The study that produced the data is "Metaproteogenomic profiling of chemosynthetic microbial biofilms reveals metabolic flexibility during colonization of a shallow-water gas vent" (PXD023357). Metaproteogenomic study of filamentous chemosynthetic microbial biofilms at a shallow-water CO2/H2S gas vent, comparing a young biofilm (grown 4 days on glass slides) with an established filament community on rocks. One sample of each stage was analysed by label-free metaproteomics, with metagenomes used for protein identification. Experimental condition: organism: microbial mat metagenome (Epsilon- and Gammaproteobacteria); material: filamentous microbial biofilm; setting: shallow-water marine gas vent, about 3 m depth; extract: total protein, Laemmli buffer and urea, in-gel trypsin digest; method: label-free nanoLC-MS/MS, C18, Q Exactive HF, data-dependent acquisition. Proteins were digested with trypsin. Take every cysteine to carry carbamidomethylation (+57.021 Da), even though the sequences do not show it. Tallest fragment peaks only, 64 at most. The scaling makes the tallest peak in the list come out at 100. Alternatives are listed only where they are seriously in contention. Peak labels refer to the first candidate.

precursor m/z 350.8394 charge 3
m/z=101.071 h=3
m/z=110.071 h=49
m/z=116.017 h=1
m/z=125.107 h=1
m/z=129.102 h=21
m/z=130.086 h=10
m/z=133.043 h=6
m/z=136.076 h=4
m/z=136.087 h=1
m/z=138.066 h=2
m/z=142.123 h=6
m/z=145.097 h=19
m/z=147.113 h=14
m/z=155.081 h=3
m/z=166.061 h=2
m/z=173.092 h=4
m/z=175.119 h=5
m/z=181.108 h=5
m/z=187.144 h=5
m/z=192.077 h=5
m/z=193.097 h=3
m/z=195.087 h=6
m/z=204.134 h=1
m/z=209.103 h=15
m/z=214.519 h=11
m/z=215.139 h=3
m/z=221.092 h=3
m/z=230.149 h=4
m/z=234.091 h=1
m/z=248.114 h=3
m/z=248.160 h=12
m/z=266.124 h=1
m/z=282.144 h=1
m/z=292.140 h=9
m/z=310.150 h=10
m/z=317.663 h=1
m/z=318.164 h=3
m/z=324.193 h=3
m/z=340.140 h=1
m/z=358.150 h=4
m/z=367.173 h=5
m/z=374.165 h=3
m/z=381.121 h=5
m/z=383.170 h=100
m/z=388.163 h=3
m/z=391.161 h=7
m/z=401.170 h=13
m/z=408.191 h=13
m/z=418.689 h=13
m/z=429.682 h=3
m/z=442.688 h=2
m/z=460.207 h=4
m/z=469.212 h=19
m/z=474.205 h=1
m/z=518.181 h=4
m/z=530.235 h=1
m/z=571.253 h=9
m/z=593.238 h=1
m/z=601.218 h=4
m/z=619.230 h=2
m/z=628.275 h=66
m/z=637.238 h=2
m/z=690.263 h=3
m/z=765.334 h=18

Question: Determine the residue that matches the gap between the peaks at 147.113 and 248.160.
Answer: For a gap of 101.047, the match is threonine (T), with residue mass 101.048.

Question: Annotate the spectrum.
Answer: 147.113 y1 +K, 248.160 y2 +T, 408.191 y3 +C, 571.253 y4 +Y, 628.275 y5 +G, 765.334 y6 +H, 383.170 y6^2+, 418.689 y7^2+ +A, 469.212 y8^2+ +T, 215.139 b2 +LT, 129.102 y1-18, 130.086 y1-17, 230.149 y2-18, 391.161 y3-17, 374.165 y6-18^2+, 460.207 y8-18^2+, 187.144 a2, 145.097 int. TA-28, 155.081 int. TA-18, 173.092 int. TA, 181.108 int. AH-28, 193.097 int. GY-28, 195.087 int. HG, 209.103 int. AH, 221.092 int. GY, 266.124 int. AHG, 292.140 int. TAH-18, 310.150 int. TAH, 358.150 int. HGY, 367.173 int. TAHG, 381.121 int. GYC, 518.181 int. HGYC, 110.071 H immonium, 133.043 C(cam) immonium, 136.076 Y immonium

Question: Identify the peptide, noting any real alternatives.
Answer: LTAHGYCTK (prob. 0.99)

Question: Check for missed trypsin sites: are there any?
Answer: Missed sites: 0.

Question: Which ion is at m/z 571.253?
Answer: m/z 571.253 is y4: the last 4 residues (YCTK), charge 1+.

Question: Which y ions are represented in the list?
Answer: y1, y2, y3, y4, y5, y6, y7 and y8.